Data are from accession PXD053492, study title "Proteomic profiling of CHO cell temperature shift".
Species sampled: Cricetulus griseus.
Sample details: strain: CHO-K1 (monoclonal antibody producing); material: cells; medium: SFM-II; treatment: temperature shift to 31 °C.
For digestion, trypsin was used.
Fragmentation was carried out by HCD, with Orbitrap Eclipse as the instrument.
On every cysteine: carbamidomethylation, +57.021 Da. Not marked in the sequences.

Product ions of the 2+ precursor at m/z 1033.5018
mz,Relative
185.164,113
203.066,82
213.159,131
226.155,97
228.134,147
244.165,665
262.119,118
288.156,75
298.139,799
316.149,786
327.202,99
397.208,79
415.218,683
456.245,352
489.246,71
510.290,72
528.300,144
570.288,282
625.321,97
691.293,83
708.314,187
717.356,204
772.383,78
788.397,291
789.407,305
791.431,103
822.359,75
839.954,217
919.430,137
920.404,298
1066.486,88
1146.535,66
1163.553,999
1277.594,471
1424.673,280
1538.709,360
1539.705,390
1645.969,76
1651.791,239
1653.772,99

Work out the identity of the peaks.
y2 244.165
y4 456.245
y5 570.288
y6 717.356
y7 788.397
y8 919.430
y10 1163.553
y11 1277.594
y12 1424.673
y13 1538.709
y14 1651.791
b2 203.066
b3 316.149
b4 415.218
b5 528.300
b7 789.407
y2-H2O 226.155
y10-NH3 1146.535
b3-H2O 298.139
b4-H2O 397.208
b5-H2O 510.290
b6-NH3 625.321
b7-NH3 772.383
a3 288.156
internal IV-CO 185.164
internal IV 213.159
internal LN 228.134
internal NF 262.119
internal VLN 327.202
internal LNFN 489.246
internal PFMAFN 708.314
y13 13C 1539.705

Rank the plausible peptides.
DSIVLNFNPFMAFNPDPK
Conf.: confident

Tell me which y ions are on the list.
y2, y4, y5, y6, y7, y8, y10, y11, y12, y13 and y14.

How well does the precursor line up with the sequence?
The calculated m/z equals 1033.5062; accordingly, the error equals -4.3 ppm.

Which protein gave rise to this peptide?
Carnitine O-palmitoyltransferase 2, mitochondrial (Cpt2, G3GTN3), residues 126 to 143.

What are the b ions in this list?
b2, b3, b4, b5 and b7.